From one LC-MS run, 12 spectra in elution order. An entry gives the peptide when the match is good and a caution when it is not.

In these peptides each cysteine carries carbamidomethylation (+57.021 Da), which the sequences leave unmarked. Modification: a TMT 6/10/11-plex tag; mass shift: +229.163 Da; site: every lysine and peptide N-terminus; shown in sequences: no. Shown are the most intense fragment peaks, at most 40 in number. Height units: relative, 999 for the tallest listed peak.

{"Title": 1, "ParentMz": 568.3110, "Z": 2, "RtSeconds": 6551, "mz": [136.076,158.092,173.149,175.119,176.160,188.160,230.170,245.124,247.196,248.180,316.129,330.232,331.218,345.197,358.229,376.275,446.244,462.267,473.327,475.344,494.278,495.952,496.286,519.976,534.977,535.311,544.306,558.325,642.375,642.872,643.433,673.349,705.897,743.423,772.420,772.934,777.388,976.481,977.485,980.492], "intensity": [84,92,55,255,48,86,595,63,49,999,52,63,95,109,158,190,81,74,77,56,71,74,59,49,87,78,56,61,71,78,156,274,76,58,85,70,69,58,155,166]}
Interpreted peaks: y1 = 175.119, y4 = 462.267, y6 = 777.388, b1 = 358.229, b2 = 544.306, b3 = 673.349, b4 = 772.420, y1-NH3 = 158.092, y2-NH3 = 245.124, a1 = 330.232, whole tag = 230.170
Proposed peptides:
1) QWEVTSR selected as M+1 (prob. 98%)
Bonds covered: 5 of 6
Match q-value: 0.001
Species: Homo sapiens

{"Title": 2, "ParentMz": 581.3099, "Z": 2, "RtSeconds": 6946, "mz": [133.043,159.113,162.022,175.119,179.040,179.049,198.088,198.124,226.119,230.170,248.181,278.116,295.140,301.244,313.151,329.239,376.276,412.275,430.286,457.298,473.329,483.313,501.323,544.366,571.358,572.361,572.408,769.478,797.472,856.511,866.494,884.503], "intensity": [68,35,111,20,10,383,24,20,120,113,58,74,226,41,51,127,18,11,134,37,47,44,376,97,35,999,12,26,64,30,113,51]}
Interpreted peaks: y1 = 179.049, y2 = 278.116, b1 = 329.239, b2 = 430.286, b3 = 501.323, b4 = 572.361, b6 = 797.472, b7 = 884.503, b2-H2O = 412.275, b3-H2O = 483.313, b7-H2O = 866.494, a1 = 301.244, a3 = 473.329, a4 = 544.366, a6 = 769.478, a7 = 856.511, int PQ-CO = 198.124, int PQ = 226.119, int PQS-H2O = 295.140, int PQS = 313.151, immonium C(cam) = 133.043, whole tag = 230.170
Proposed peptides:
1) VTAAPQSVC (prob. 99%)
Bonds covered: 7 of 8
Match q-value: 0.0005
Species: Homo sapiens

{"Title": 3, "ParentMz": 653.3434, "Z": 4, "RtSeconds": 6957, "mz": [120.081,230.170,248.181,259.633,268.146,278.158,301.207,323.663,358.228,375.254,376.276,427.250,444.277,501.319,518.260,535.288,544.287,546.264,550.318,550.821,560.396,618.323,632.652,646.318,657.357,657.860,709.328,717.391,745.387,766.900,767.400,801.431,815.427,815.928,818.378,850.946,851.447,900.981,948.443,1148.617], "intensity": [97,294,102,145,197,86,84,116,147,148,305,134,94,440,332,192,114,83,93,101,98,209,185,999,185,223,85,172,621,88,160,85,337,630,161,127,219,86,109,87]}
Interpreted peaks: y1 = 376.276, y3 = 560.396, y7²⁺ = 501.319, b1 = 301.207, b2 = 358.228, b3 = 518.260, b4 = 646.318, b5 = 745.387, y8-NH3²⁺ = 550.318, a4 = 618.323, a5 = 717.391, whole tag = 230.170, y8-NH3²⁺ iso1 = 550.821
Proposed peptides:
1) AGCQVVAPSDM(+15.99)MDGRVEAIK selected as M+2 (prob. 45%)
2) AGCQVVAPSDMM(+15.99)DGRVEAIK selected as M+2 (prob. 35%)
3) AGCQVVAP(+15.99)SDMMDGRVEAIK selected as M+2 (prob. 5%)
These differ only in where the modification sits.
Species: Homo sapiens

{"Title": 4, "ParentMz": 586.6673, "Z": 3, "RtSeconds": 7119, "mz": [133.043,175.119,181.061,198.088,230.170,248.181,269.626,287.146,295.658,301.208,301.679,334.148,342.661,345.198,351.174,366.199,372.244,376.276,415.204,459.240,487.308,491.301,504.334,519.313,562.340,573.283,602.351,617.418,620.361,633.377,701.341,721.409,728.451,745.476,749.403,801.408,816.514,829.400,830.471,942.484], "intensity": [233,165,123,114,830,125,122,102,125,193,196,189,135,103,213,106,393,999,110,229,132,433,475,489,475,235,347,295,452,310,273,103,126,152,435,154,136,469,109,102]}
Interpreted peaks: y1 = 376.276, y2 = 504.334, y3 = 617.418, y4 = 745.476, y5 = 816.514, b1 = 345.198, b2 = 459.240, b3 = 573.283, b4 = 701.341, b5 = 829.400, b6 = 942.484, y2-NH3 = 487.308, y4-NH3 = 728.451, a5 = 801.408, whole tag = 230.170
Proposed peptides:
1) N(+0.98)NNQQLAQLQK (prob. 90%)
2) NN(+0.98)NQQLAQLQK (prob. 5%)
These differ only in where the modification sits.
Bonds covered: 10 of 10
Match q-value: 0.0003
Species: Homo sapiens

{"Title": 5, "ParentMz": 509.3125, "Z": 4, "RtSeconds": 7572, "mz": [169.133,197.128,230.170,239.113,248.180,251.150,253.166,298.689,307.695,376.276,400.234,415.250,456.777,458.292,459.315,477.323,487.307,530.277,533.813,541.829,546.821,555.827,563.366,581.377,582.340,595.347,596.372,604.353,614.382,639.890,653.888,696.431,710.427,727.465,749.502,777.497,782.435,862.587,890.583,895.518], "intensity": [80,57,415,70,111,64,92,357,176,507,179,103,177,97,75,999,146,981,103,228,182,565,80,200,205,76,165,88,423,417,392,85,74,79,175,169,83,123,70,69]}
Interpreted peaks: y1 = 376.276, y2 = 477.323, y3 = 614.382, y3²⁺ = 307.695, y4 = 727.465, b2 = 415.250, b3 = 530.277, b5²⁺ = 400.234, b6²⁺ = 456.777, b8²⁺ = 555.827, b9²⁺ = 604.353, b10²⁺ = 653.888, b11²⁺ = 710.427, y2-H2O = 459.315, y3-H2O = 596.372, y3-H2O²⁺ = 298.689, b5-NH3 = 782.435, b6-NH3 = 895.518, b8-H2O²⁺ = 546.821, b9-H2O²⁺ = 595.347, int PV-CO = 169.133, int PV = 197.128, int HT = 239.113, int IH = 251.150, whole tag = 230.170
Proposed peptides:
1) GQDIRIPTPVIHTK selected as M+1 (prob. 99%)
Bonds covered: 10 of 13
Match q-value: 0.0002
Species: Homo sapiens

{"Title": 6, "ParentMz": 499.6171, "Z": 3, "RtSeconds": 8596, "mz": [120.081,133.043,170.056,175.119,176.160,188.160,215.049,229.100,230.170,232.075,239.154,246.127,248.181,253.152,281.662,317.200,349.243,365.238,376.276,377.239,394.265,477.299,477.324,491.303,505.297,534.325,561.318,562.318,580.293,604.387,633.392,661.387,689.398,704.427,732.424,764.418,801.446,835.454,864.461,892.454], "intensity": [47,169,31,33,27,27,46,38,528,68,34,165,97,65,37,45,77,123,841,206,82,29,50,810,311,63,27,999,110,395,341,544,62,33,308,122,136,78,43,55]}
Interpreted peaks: y1 = 376.276, y2 = 491.303, y3 = 604.387, y4 = 764.418, y5 = 835.454, b1 = 377.239, b2 = 505.297, b3 = 562.318, b4 = 661.387, b5 = 732.424, b6 = 892.454, a1 = 349.243, a2 = 477.299, a3 = 534.325, a4 = 633.392, a5 = 704.427, a6 = 864.461, int AC = 232.075, immonium F = 120.081, immonium C(cam) = 133.043, whole tag = 230.170
Proposed peptides:
1) FQGVACLDK selected as M+1 (prob. 99%)
Bonds covered: 8 of 8
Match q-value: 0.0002
Species: Homo sapiens

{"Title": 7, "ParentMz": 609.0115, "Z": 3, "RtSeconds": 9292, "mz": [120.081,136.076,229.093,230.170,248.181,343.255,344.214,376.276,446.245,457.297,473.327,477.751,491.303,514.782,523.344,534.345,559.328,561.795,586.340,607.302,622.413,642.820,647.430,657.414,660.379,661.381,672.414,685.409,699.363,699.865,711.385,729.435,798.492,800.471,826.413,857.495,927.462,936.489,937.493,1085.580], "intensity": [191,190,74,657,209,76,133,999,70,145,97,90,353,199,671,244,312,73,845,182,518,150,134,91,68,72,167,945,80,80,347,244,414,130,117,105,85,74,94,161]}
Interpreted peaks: y1 = 376.276, y2 = 491.303, y4 = 711.385, y5 = 826.413, y6 = 927.462, b1 = 344.214, b2 = 457.297, b3 = 586.340, b4 = 685.409, b5 = 798.492, y8-NH3²⁺ = 561.795, a4 = 657.414, immonium Y = 136.076, whole tag = 230.170
Proposed peptides:
1) NLEVIVTN(+0.98)GYDK selected as M+1 (prob. 90%)
Bonds covered: 10 of 11
Species: Homo sapiens

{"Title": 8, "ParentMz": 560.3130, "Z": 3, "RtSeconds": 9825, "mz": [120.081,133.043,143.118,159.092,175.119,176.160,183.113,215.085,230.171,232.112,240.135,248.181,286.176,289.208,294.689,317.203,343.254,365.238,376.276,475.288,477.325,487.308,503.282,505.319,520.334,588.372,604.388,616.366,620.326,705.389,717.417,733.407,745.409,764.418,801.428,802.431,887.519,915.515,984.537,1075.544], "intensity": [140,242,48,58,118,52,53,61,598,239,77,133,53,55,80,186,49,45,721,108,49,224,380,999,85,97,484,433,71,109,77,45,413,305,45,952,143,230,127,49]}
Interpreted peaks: y1 = 376.276, y2 = 505.319, y3 = 604.388, y4 = 764.418, b1 = 317.203, b2 = 503.282, b3 = 616.366, b4 = 745.409, b5 = 802.431, b6 = 915.515, b7 = 1075.544, y2-H2O = 487.308, a1 = 289.208, a2 = 475.288, a3 = 588.372, a4 = 717.417, a6 = 887.519, immonium C(cam) = 133.043, immonium W = 159.092, whole tag = 230.171
Proposed peptides:
1) SWLEGLCVEK (prob. 99%)
Bonds covered: 9 of 9
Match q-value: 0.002
Species: Homo sapiens

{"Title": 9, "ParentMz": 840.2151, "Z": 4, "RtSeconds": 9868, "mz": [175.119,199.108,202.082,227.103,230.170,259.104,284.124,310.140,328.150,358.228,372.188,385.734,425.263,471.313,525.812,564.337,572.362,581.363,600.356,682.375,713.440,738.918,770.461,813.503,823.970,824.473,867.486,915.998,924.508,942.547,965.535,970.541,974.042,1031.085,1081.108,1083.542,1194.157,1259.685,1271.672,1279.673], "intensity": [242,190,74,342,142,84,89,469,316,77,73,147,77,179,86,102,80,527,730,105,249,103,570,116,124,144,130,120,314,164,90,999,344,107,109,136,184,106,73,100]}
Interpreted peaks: y1 = 175.119, y4 = 581.363, y9²⁺ = 525.812, y12²⁺ = 682.375, y13²⁺ = 738.918, y15²⁺ = 823.970, y16²⁺ = 867.486, y17²⁺ = 924.508, y18²⁺ = 974.042, y20²⁺ = 1081.108, y22²⁺ = 1194.157, b2 = 358.228, b3 = 471.313, b4 = 600.356, b5 = 713.440, b6 = 770.461, b8 = 970.541, y4-NH3 = 564.337, y11-NH3 = 1259.685, y17-NH3²⁺ = 915.998, y18-NH3²⁺ = 965.535, b11-H2O = 1279.673, a4 = 572.362, a8 = 942.547, int EP-CO = 199.108, int NS = 202.082, int EP = 227.103, int NSG = 259.104, int PEG = 284.124, int PET-H2O = 310.140, int PET = 328.150, int NSGL = 372.188, whole tag = 230.170, y15²⁺ iso1 = 824.473
Proposed peptides:
1) AGLELGAEPETIVNSGLISPEGLAIDHIRR selected as M+1 (prob. 99%)
Bonds covered: 16 of 29
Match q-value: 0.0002
Species: Homo sapiens

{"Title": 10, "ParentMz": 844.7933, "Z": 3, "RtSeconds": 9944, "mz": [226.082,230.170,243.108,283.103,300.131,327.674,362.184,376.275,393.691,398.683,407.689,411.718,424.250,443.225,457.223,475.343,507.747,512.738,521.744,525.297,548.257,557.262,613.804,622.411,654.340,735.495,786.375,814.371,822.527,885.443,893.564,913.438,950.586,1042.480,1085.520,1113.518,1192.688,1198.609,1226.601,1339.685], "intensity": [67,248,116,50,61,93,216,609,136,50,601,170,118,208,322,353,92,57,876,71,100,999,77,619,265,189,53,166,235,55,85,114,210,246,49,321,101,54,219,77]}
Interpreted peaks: y1 = 376.275, y2 = 475.343, y3 = 622.411, y4 = 735.495, y5 = 822.527, y6 = 893.564, y7 = 950.586, y9 = 1192.688, b2 = 424.250, b3 = 525.297, b4 = 654.340, b4²⁺ = 327.674, b5 = 814.371, b5²⁺ = 407.689, b6 = 913.438, b6²⁺ = 457.223, b7 = 1042.480, b7²⁺ = 521.744, b8 = 1113.518, b8²⁺ = 557.262, b9 = 1226.601, b9²⁺ = 613.804, b10 = 1339.685, b5-H2O²⁺ = 398.683, b7-H2O²⁺ = 512.738, b8-H2O²⁺ = 548.257, a5 = 786.375, a6 = 885.443, a8 = 1085.520, a9 = 1198.609, int NQ = 243.108, int NQG = 300.131, whole tag = 230.170
Proposed peptides:
1) GHTECVEALINQGASIFVK selected as M+1 (prob. 99%)
Bonds covered: 16 of 18
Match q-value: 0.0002
Species: Homo sapiens

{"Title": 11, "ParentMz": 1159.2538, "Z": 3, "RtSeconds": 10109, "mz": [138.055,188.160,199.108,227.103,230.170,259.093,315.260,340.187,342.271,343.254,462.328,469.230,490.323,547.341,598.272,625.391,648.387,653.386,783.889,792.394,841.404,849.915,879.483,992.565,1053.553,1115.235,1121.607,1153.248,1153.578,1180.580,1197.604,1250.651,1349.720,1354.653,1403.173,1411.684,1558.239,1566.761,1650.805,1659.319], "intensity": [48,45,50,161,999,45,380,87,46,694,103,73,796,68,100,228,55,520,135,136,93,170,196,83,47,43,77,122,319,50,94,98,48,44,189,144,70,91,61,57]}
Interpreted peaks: y3 = 547.341, y4 = 648.387, y9 = 1053.553, y11 = 1197.604, y15²⁺ = 849.915, y25²⁺ = 1411.684, y27²⁺ = 1566.761, b1 = 343.254, b2 = 490.323, b3 = 653.386, b5 = 879.483, b6 = 992.565, b7 = 1121.607, b8 = 1250.651, b9 = 1349.720, y11-NH3 = 1180.580, y14-NH3²⁺ = 783.889, y15-NH3²⁺ = 841.404, y24-NH3²⁺ = 1354.653, y25-NH3²⁺ = 1403.173, y27-NH3²⁺ = 1558.239, a1 = 315.260, a2 = 462.328, a3 = 625.391, precursor-NH3³⁺ = 1153.248, int PE-CO = 199.108, int PE = 227.103, int EE = 259.093, int PEI = 340.187, int PEIE = 469.230, int PEIEE = 598.272, whole tag = 230.170, precursor-NH3³⁺ iso1 = 1153.578
Proposed peptides:
1) IFYPEIEEVQALDDTERGSGGFGSTGKN selected as M+1 (prob. 98%)
Bonds covered: 13 of 27
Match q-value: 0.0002
Species: Homo sapiens

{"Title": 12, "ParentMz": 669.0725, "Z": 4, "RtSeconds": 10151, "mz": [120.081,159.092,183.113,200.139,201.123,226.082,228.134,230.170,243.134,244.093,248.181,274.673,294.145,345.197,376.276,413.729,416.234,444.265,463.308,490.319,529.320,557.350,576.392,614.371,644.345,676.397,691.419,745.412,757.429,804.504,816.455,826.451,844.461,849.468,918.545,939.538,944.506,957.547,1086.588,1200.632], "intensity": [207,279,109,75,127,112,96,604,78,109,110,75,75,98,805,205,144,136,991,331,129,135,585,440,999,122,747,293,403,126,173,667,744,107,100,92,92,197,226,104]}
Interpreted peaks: y1 = 376.276, y2 = 490.319, y3 = 676.397, b1 = 345.197, b2 = 444.265, b3 = 557.350, b4 = 614.371, b5 = 745.412, b6 = 816.455, b7 = 944.506, immonium F = 120.081, immonium W = 159.092, whole tag = 230.170
Proposed peptides:
1) DVLGMAQDEM(+15.99)AQAFEDWNK selected as M+1 (prob. 95%)
Bonds covered: 10 of 18
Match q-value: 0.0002
Species: Homo sapiens

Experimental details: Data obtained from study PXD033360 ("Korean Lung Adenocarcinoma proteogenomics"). Source organism: Homo sapiens. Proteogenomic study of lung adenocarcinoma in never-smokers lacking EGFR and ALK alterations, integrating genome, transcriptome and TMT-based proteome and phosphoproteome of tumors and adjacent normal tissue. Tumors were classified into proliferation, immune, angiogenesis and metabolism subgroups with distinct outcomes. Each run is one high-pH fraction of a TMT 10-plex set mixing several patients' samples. Sample details: material: lung tissue; clinical group: never-smoker lung adenocarcinoma without EGFR or ALK alteration; extract: tryptic peptides, high-pH reversed-phase fraction, global proteome; fraction: 12. Proteins were cut into peptides with trypsin. Instrument: Q Exactive (fragmentation by HCD).